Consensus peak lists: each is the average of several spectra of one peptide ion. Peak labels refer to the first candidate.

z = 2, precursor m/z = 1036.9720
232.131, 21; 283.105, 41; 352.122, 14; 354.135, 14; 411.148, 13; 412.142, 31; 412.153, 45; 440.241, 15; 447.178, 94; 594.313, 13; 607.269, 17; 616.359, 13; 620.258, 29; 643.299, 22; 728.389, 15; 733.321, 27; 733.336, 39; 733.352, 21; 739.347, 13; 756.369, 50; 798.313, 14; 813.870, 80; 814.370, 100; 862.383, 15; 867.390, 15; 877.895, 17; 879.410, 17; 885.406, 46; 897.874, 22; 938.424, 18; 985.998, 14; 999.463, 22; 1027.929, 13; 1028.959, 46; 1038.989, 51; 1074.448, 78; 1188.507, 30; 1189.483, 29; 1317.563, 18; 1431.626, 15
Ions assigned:
447.18: b5
620.26: y5
643.30: b7
728.39: a8
733.35: y6
739.35: b8-NH3
756.37: b8
813.87: y14 2+
814.37: y14 2+ 13C
862.38: y7
867.39: b9-H2O
877.90: y15 2+
885.41: b9
999.46: b10
1027.93: prec-H2O 2+
1074.45: y9
1188.51: y10
1317.56: y11
Peptide: GSSSQPVLENPDELSDDQR
Est. probability: 0.99
Lower-ranked matches: none
Theoretical neutral mass: 2071.9294 Da
Explained intensity: 56%

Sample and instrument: Origin (species): Zea mays. MS2 fragmentation method: CID.